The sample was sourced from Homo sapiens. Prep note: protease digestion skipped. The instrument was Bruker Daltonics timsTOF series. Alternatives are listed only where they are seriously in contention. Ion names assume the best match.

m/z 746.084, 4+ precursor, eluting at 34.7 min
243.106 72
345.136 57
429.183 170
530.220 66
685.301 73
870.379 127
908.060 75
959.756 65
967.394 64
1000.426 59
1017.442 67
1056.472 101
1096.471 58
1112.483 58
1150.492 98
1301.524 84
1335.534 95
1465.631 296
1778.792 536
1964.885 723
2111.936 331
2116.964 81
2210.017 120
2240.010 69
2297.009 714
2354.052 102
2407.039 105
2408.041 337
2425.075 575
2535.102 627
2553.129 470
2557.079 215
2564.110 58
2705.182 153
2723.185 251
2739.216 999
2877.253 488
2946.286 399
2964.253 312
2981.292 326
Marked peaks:
mz,ion
243.106,b2
345.136,y2
429.183,b3
530.220,y4
685.301,b5
870.379,b7
967.394,y7
1000.426,b8-NH3
1017.442,b8
1056.472,y16(2+)
1465.631,y11
1778.792,y14
1964.885,y15
2111.936,y16
2240.010,y17
2297.009,y18
2407.039,y19-H2O
2408.041,y19-NH3
2425.075,y19
2535.102,y20-H2O
2553.129,y20
2739.216,y21
2981.292,p
Proposed sequence: NQWQQGQFWGQKPWSQHYHQGYY (confidence 99%)
Calculated monoisotopic mass: 2980.3218 Da
Intensity explained: 72%
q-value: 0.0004
From protein: Heterogeneous nuclear ribonucleoprotein U (HNRNPU, Q00839)
Protein positions: 803-825
Protein's organism: Homo sapiens